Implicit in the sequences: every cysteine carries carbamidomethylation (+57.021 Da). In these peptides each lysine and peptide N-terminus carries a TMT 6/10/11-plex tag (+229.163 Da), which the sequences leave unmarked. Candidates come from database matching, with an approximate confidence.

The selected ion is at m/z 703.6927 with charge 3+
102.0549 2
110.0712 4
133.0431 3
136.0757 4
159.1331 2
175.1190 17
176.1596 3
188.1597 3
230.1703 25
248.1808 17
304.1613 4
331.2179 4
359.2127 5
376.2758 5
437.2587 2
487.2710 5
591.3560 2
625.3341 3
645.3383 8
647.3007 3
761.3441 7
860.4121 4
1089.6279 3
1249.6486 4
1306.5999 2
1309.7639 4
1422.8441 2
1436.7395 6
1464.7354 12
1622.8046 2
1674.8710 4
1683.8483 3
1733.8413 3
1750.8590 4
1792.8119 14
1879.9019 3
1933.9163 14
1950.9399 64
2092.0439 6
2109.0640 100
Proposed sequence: EQCNVCSKPIMER
Confidence: confident
Not ruled out: none in contention
Modifications: only the fixed ones; Elemental formula: C81[13C]8H151N23[15N]2O27S3; Monoisotopic mass: 2108.0582 Da; Precursor error: -0.9 ppm; Bonds covered: 10 of 12; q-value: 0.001; Protein match: Lipoma-preferred partner (LPP, Q93052); Location: 474-486; Precursor neutral mass: 2108.056 Da; Cleavage: one end was not made by the enzyme; Order not fixed by the main ion series: S7-K8, P9-I10
Annotated peaks: imm. E = 102.0549; imm. C(cam) = 133.0431; y1 = 175.1190; cleaved tag = 230.1703; y2 = 304.1613; a1 = 331.2179; b1 = 359.2127; b2 = 487.2710; y8(2+) = 625.3341; y5 = 645.3383; b3 = 647.3007; b4 = 761.3441; b5 = 860.4121; y7 = 1089.6279; y8 = 1249.6486; a8 = 1436.7395; b8 = 1464.7354; y11 = 1622.8046; b10 = 1674.8710; y12-17 = 1733.8413; y12 = 1750.8590; p = 2109.0640

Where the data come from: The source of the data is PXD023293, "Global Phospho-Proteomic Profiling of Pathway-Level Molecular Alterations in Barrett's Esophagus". Taxon: Homo sapiens. Experimental condition: material: esophageal biopsy; multiplexed: Barrett's esophagus, paired adjacent normal and non-Barrett's control biopsies. Cleavage enzyme: trypsin. Measured on Q Exactive HF-X. Charge deconvolution was applied to those fragments whose charge was readable.